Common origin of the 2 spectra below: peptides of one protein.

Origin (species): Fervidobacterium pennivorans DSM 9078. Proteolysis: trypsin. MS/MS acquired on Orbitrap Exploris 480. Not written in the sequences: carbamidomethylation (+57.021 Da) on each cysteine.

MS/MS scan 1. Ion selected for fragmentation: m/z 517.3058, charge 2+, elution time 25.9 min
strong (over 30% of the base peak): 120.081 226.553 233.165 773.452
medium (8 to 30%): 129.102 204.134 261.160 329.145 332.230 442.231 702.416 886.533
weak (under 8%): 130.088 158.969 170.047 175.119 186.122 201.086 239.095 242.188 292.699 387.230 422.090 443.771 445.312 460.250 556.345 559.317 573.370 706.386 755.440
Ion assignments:
  120.081 imm F
  129.102 y1-18
  130.088 y1-17
  186.122 y2-18
  201.086 int. AE
  204.134 y2
  233.165 a2
  242.188 int. LK
  261.160 b2
  329.145 int. AEQ
  332.230 y3
  387.230 y7(2+)
  442.231 int. IAEQ
  443.771 y8(2+)
  445.312 y4
  556.345 y5-17
  573.370 y5
  702.416 y6
  755.440 y7-18
  773.452 y7
  886.533 y8
Proposed sequence: FIAEQLKGK
Probability: 99%

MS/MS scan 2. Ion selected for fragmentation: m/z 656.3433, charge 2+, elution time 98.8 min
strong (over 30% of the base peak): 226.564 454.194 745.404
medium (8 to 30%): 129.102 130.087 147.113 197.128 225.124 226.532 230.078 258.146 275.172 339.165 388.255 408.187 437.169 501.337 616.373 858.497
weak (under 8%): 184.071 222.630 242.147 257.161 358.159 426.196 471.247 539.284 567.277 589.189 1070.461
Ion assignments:
  129.102 y1-18
  130.087 y1-17
  147.113 y1
  197.128 a2
  225.124 b2
  230.078 int. ND
  257.161 y2-18
  258.146 y2-17
  275.172 y2
  339.165 b3
  358.159 int. DIE
  388.255 y3
  426.196 a4
  437.169 b4-17
  454.194 b4
  471.247 int. IEDL
  501.337 y4
  539.284 a5
  567.277 b5
  616.373 y5
  745.404 y6
  858.497 y7
Proposed sequence: (pyro)-QLNDIEDLIQK
Probability: 99%

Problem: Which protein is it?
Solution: Monosaccharide ABC transporter substrate-binding protein, CUT2 family (Ferpe_0154, H9U9W4).

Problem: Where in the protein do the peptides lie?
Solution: QLNDIEDLIQK (64-74), FIAEQLKGK (133-141).

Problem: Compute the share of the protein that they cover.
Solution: 20 out of 290 residues (7%).